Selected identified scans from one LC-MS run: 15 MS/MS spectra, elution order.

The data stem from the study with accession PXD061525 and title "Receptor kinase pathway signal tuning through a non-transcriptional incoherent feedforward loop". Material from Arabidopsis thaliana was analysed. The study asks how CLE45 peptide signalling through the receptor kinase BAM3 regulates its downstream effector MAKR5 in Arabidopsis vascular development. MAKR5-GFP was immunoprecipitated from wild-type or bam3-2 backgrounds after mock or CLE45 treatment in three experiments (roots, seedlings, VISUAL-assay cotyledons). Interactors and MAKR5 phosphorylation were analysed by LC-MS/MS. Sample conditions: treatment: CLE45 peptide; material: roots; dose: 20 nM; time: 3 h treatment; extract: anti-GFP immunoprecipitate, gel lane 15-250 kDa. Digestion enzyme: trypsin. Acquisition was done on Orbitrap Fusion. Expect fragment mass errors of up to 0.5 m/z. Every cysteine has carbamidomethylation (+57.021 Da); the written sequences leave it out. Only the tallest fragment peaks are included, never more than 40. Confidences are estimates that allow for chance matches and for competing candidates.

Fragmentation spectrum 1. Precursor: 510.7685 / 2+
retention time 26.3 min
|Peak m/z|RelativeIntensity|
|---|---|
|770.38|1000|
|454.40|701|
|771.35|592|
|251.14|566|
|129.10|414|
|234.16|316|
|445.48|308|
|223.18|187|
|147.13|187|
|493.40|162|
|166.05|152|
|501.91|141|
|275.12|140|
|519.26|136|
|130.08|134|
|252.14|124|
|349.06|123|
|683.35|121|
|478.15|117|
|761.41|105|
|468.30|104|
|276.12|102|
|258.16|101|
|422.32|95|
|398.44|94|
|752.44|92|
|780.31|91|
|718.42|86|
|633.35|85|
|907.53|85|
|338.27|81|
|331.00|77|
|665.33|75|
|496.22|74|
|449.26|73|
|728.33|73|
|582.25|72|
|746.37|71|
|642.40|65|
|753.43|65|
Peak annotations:
y1-H2O	129.10
y1	147.13
a2	223.18
b2	251.14
y2-NH3	258.16
y2	275.12
b3	338.27
y3	422.32
y7++	454.40
parent-H2O++	501.91
b5-NH3	582.25
y5-H2O	665.33
y5	683.35
b6-H2O	728.33
b6	746.37
y6-H2O	752.44
y6	770.38
y6 M+1	771.35
y7	907.53
ID: LHSCTFKK (prob. 0.99)

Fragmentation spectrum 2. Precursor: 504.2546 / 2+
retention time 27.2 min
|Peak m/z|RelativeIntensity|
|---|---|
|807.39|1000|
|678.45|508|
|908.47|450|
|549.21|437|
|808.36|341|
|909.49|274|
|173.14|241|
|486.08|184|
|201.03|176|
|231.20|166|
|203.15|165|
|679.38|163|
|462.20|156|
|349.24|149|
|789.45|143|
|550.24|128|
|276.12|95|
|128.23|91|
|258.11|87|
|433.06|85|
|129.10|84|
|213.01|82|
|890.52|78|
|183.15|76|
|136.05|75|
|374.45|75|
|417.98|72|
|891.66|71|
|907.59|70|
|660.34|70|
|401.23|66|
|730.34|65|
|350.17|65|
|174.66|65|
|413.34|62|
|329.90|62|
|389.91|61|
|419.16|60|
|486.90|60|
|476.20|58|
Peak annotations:
a2	173.14
b2-H2O	183.15
b2	201.03
y3	349.24
y4	462.20
y5	549.21
y5 M+1	550.24
y6-H2O	660.34
y6	678.45
y6 M+1	679.38
y7-H2O	789.45
y7	807.39
y7 M+1	808.36
y8-H2O	890.52
y8	908.47
y8 M+1	909.49
ID: VTEESISSR (prob. 0.99)

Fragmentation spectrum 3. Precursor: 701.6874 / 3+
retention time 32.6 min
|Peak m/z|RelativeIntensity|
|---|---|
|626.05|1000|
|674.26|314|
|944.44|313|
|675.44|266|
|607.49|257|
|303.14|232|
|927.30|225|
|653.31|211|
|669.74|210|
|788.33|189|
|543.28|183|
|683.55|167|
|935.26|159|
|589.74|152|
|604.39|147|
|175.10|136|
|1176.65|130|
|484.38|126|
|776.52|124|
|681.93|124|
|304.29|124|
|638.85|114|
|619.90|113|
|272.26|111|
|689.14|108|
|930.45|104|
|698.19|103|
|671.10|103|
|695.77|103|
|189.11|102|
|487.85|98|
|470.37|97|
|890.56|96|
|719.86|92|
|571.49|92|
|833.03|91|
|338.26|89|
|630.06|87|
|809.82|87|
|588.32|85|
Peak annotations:
y1	175.10
a2	189.11
y2 or y5++	303.14
y6++	338.26
y5	604.39
b11++	607.49
y6	675.44
parent-H2O+++	695.77
y13++	719.86
y7	776.52
y14++	788.33
y8	890.56
y17-H2O++	935.26
y17++	944.44
y11	1176.65
ID: SEPTLHYVGQTNTASVDKR (prob. 0.99)

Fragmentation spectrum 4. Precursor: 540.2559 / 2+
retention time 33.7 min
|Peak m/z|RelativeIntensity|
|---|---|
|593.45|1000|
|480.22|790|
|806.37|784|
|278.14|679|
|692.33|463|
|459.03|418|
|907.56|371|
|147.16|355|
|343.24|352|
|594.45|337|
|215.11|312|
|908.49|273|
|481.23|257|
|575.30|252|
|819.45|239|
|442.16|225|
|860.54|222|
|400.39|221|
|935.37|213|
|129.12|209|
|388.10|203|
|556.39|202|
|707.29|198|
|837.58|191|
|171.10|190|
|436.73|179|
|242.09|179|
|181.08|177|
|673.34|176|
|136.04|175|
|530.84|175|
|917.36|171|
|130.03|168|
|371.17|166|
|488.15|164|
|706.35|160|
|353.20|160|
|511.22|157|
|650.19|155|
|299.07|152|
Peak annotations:
y1-H2O	129.12
y1	147.16
y2	278.14
b4-NH3	371.17
b4	388.10
y4	480.22
y4 M+1	481.23
y5-H2O	575.30
y5	593.45
y5 M+1	594.45
y6	692.33
y7	806.37
y8	935.37
ID: SGENVISDMK (prob. 0.99)

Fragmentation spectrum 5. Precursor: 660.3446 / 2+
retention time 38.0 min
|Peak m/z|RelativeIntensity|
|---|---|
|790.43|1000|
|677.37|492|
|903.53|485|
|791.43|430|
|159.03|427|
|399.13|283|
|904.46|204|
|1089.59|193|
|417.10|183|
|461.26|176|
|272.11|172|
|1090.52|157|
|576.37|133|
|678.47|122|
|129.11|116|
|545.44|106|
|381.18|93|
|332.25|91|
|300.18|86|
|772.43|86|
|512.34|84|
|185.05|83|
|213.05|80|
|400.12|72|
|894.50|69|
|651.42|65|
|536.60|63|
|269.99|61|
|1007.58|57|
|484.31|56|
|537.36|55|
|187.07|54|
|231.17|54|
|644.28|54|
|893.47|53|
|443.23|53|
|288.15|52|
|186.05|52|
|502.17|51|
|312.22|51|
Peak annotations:
y1-H2O	129.11
imm. W	159.03
b2-H2O	213.05
b2	231.17
y3	332.25
b3-H2O	399.13
b3	417.10
y4	461.26
a4	502.17
b4-H2O	512.34
y9++	545.44
y5	576.37
parent-H2O++	651.42
y6	677.37
y6 M+1	678.47
y7-H2O	772.43
y7	790.43
y7 M+1	791.43
y8	903.53
y8 M+1	904.46
y9	1089.59
y9 M+1	1090.52
ID: ETWILTDEGKK (prob. 0.99)
Protein: Phenylalanine--tRNA ligase alpha subunit, cytoplasmic (At4g39280, Q9T034)

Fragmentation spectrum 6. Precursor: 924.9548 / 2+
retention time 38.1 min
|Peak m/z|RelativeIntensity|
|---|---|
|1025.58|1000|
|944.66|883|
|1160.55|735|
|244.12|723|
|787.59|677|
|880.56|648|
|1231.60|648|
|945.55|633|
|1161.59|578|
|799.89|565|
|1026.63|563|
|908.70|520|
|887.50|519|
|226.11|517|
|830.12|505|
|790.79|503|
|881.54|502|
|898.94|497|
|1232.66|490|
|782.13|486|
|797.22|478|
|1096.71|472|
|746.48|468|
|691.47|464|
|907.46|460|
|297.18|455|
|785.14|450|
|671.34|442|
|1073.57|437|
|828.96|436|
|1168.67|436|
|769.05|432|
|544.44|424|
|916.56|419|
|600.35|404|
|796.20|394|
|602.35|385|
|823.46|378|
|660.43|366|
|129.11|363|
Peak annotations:
y1-H2O	129.11
b3-H2O	226.11
b3	244.12
b4-H2O	297.18
y5	544.44
b7-H2O	600.35
b8-H2O	671.34
y6	691.47
y8	887.50
y9	944.66
y9 M+1	945.55
y10	1073.57
y11	1160.55
y11 M+1	1161.59
y12	1231.60
y12 M+1	1232.66
ID: AATASSEASEGPVM[+15.9949]GLINK (prob. 0.99)

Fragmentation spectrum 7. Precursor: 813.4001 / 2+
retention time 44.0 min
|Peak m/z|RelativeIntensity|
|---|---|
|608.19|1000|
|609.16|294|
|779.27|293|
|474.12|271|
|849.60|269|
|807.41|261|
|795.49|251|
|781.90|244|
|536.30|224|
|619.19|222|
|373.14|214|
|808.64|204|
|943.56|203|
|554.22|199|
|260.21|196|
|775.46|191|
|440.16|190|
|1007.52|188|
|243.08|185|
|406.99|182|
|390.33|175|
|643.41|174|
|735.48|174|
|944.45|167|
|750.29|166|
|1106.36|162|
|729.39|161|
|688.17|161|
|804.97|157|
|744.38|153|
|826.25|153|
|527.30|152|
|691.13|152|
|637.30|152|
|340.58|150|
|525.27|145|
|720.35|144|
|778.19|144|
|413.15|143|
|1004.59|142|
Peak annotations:
y2	260.21
b3	373.14
b5	619.19
y6	720.35
y7	807.41
y9	1007.52
ID: M[+15.9949]PQFVSLSESPM[+15.9949]LK (prob. 0.99)

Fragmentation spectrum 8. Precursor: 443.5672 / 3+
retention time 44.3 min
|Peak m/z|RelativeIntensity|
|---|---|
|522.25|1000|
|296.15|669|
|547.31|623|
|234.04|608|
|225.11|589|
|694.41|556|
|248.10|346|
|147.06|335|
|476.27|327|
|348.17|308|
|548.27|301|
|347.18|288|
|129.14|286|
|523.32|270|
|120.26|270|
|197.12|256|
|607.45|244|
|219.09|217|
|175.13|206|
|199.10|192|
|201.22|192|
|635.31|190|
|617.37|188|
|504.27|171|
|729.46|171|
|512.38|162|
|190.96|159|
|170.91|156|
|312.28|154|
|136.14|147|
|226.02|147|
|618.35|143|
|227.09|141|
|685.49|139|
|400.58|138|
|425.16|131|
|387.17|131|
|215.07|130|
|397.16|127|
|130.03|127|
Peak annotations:
y1-H2O	129.14
y1	147.06
a2 or b4++	197.12
b2	225.11
y2	234.04
b3	296.15
y3	347.18
y6++	348.17
y4	476.27
b5-H2O	504.27
b5	522.25
b5 M+1	523.32
y5	547.31
b6	635.31
y6	694.41
ID: HSAPELFAELSK (prob. 0.99)

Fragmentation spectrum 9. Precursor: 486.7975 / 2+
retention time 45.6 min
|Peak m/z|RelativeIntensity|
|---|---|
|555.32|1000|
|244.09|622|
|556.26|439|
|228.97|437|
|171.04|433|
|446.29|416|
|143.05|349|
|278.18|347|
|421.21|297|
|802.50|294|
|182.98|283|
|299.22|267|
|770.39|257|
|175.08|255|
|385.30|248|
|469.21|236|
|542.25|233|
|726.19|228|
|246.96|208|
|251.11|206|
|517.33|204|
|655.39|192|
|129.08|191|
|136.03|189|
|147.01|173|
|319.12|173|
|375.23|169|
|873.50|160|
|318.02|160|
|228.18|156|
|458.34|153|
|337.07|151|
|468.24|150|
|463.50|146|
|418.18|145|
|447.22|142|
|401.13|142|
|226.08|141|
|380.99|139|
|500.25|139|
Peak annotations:
y1-H2O	129.08
a2	143.05
y1	147.01
b2	171.04
y2-H2O	226.08
y2	244.09
b3	318.02
y5	542.25
y6	655.39
y7	802.50
y8	873.50
ID: VAFINAIPK (prob. 0.99)

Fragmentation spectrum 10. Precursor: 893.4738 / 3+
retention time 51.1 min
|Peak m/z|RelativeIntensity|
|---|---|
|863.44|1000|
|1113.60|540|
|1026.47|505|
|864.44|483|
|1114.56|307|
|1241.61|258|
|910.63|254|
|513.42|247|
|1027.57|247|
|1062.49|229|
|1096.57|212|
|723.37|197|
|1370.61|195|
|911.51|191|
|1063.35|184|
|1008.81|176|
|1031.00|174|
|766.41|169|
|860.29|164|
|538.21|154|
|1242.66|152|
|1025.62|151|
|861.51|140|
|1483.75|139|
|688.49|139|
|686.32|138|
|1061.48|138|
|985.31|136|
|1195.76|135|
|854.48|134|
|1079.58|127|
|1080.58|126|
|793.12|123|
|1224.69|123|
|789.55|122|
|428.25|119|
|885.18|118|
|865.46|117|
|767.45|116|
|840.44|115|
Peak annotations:
b5 or b10++	513.42
y4	538.21
b7-H2O	723.37
y6	766.41
b8	854.48
y7	863.44
y7 M+1	864.44
b10	1025.62
y8	1026.47
y8 M+1	1027.57
b11-NH3	1079.58
b11	1096.57
y9	1113.60
y9 M+1	1114.56
b12	1195.76
y10	1241.61
y10 M+1	1242.66
y11	1370.61
y12	1483.75
ID: LTVQAEVLNGAVLEQSYPVEYTVR (prob. 0.99)

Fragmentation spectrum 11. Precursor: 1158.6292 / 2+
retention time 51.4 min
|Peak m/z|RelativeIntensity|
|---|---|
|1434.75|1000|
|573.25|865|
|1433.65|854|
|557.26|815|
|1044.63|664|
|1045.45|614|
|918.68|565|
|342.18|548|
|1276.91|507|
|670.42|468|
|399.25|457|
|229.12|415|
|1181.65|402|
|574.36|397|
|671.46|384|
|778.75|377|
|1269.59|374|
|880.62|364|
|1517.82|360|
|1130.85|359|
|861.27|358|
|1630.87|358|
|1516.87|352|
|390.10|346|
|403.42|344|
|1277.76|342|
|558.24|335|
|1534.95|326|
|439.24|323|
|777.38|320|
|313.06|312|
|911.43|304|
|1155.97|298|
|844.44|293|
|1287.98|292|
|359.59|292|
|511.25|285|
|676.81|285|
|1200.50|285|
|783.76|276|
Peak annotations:
y3	359.59
b5	557.26
b5 M+1	558.24
b6	670.42
b7	783.76
y15++	880.62
y11	1276.91
y11 M+1	1277.76
ID: LGEWALLEQPYIKDDSVLVK (prob. 0.90)

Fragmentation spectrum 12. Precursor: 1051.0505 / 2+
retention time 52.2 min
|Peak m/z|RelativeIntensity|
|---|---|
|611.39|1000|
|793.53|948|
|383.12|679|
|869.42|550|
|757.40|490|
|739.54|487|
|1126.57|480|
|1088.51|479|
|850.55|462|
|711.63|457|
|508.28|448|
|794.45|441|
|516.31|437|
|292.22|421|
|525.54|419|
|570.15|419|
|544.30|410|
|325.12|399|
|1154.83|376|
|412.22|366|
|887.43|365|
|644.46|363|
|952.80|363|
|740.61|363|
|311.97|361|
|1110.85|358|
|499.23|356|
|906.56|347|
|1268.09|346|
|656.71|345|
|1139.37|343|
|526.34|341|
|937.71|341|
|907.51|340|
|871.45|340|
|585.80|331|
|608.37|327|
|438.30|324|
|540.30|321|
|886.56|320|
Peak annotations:
y3	292.22
b4-H2O	412.22
b6	644.46
b7-H2O	739.54
b7	757.40
b8	886.56
ID: QITSITIEPGVEVEVTIADS (prob. 0.90)

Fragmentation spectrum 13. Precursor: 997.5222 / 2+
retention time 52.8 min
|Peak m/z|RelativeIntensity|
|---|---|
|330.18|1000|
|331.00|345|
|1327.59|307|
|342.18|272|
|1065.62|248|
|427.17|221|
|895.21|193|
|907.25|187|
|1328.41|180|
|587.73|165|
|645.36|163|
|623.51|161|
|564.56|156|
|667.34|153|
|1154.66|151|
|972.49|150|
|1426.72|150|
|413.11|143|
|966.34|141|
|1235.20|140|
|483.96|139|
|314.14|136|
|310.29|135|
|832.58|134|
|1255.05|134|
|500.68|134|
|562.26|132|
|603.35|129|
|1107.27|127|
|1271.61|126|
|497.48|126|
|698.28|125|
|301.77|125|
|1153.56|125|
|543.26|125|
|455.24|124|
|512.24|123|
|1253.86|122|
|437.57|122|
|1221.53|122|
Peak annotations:
a5	314.14
b5	342.18
b6	455.24
b8	667.34
y9	1065.62
y11	1327.59
y11 M+1	1328.41
y12	1426.72
ID: GAAAAIIVFDITNQASFER (prob. 0.90)

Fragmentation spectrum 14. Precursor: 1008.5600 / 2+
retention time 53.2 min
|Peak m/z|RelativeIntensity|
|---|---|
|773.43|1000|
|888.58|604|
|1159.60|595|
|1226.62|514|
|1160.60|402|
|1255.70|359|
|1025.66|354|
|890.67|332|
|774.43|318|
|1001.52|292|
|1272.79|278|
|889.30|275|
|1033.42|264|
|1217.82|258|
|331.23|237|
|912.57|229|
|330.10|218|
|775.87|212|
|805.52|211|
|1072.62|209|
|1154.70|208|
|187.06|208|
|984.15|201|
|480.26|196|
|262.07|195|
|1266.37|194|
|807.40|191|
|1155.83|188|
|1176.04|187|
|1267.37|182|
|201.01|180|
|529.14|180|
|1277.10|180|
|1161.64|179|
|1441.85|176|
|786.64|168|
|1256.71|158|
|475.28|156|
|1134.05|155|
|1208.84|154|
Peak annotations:
y5	529.14
y9	912.57
y10	1025.66
y11	1154.70
y11 M+1	1155.83
y12	1255.70
y12 M+1	1256.71
y14	1441.85
ID: QVFSLSVTEIGNLVSLGPR (prob. 0.90)
Protein: Single-stranded DNA-binding protein WHY3, chloroplastic (WHY3, Q66GR6)

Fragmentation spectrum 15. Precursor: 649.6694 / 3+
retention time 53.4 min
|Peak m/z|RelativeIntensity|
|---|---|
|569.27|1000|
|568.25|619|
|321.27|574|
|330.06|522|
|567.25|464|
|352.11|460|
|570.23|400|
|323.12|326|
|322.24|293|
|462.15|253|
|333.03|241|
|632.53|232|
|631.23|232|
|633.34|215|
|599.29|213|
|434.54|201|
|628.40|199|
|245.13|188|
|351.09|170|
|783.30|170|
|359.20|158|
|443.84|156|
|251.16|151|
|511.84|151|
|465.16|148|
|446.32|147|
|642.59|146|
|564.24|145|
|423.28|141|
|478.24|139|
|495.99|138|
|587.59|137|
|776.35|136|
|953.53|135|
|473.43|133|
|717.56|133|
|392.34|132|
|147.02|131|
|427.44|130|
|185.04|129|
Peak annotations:
y1	147.02
a2	185.04
y6++	323.12
y3	333.03
y4	446.32
y6-NH3	628.40
y7	776.35
b7-H2O	783.30
b9-H2O	953.53
ID: LVVMDNELGSLMQALEGK (prob. 0.90)